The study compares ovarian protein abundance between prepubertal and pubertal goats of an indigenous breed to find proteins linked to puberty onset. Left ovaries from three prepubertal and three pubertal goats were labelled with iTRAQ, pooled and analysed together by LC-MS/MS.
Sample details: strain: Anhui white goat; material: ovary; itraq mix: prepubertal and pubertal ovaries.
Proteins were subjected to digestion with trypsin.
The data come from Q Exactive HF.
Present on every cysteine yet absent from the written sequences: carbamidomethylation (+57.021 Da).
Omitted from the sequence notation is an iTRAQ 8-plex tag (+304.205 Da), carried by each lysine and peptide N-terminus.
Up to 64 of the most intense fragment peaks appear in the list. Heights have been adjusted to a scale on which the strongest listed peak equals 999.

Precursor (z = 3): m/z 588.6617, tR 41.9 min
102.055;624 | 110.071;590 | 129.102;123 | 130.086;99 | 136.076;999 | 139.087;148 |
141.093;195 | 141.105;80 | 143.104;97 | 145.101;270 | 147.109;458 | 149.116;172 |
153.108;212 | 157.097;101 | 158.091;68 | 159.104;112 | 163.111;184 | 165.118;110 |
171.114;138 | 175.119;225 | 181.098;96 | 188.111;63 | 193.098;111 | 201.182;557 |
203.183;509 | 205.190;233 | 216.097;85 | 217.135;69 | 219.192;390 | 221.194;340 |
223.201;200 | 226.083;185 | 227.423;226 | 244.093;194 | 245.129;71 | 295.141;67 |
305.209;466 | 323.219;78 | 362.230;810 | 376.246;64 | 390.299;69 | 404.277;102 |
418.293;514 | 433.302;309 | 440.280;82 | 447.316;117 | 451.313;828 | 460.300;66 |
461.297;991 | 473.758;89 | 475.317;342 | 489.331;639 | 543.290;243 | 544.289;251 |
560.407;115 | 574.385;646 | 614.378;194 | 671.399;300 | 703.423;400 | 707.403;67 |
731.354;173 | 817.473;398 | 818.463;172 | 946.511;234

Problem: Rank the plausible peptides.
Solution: GVLENEFGYK, confident, 99%

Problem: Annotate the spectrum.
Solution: 451.313 (y1); 614.378 (y2); 671.399 (y3); 818.463 (y4); 362.230 (b1); 461.297 (b2); 574.385 (b3); 703.423 (b4); 817.473 (b5); 946.511 (b6); 433.302 (a2); 102.055 (imm(E)); 136.076 (imm(Y)); 305.209 (tag ion)

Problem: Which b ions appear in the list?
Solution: b1, b2, b3, b4, b5 and b6.

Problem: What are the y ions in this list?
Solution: y1, y2, y3 and y4.

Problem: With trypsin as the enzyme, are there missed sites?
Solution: Missed cleavages: none.